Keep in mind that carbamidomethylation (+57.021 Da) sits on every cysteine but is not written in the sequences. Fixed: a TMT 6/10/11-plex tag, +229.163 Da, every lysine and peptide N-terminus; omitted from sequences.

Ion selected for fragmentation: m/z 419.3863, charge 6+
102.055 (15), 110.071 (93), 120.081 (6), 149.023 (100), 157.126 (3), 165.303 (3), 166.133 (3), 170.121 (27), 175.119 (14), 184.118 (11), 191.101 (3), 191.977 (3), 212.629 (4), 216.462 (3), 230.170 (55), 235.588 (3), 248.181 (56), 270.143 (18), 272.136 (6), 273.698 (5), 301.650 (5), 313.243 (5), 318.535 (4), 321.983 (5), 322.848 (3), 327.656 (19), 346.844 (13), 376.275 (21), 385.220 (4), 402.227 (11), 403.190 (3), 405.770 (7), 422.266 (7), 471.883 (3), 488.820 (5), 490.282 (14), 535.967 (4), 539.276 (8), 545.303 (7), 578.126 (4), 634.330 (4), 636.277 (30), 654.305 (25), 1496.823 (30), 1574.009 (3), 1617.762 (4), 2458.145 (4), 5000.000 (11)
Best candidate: HGDDLRN(+0.98)TKHEISEMNR
Reliability: 90%
Mods: deamidation on N7; Precursor error: +1.6 ppm; Intensity explained: 51%; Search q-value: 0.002; Source protein: Keratin, type II cytoskeletal 5 (KRT5, P13647); Residues: 375-391; Taxon: Homo sapiens; Neutral mass: 2510.274 Da; Stretches of unproven order: L5-N7, T8-K9, E11-I12, S13-N16
Fragment annotation:
110.07: imm. H
230.17: cleaved tag
1496.82: b9
636.28: y5
654.31: b4
327.66: b4^2
270.14: b3^2
102.06: imm. E
175.12: y1
346.84: b7^3
184.12: b1^2
539.28: b3
545.30: b10^3
272.14: y2-17
385.22: int(DLR)
212.63: b2^2

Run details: Source species: Homo sapiens. Sample conditions: material: esophageal biopsy; multiplexed: Barrett's esophagus, paired adjacent normal and non-Barrett's control biopsies. The proteins were cleaved with trypsin. The instrument used was Q Exactive HF-X. Multiply charged fragments may be listed at their singly charged m/z, since the data were charge-deconvoluted.